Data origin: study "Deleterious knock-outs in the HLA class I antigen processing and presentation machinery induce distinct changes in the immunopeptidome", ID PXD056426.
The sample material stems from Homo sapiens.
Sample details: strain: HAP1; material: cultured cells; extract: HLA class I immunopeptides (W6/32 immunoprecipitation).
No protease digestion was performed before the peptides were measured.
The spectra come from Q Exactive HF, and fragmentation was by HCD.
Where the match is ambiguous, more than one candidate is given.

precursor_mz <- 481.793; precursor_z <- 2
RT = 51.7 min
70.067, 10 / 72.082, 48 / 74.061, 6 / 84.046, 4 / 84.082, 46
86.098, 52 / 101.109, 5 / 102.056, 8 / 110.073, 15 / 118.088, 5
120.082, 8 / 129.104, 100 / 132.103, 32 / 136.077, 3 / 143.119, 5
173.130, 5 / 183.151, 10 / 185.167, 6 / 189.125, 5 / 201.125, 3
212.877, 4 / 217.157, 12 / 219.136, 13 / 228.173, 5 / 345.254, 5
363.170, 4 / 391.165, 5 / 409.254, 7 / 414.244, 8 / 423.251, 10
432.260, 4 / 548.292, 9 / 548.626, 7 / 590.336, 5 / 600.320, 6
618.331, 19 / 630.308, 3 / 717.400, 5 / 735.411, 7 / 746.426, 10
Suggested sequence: KVADGFKVV
Conf.: 0.99
Modified residues: none
Calculated monoisotopic mass: 961.5597 Da
Explained intensity: 39%
Cleavages seen: 4 of 8
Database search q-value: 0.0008
Protein's organism: Homo sapiens
Measured neutral mass: 961.571 Da
Ion assignments: 72.082 [imm V] | 84.082 [imm K-NH3] | 101.109 [a1] | 118.088 [y1] | 120.082 [imm F] | 217.157 [y2] | 228.173 [b2] | 345.254 [y3] | 391.165 [int ADGF] | 423.251 [b8(2+)] | 432.260 [int GFKV] | 590.336 [a6] | 600.320 [b6-H2O] | 618.331 [b6] | 717.400 [y7-H2O] | 735.411 [y7] | 746.426 [b7]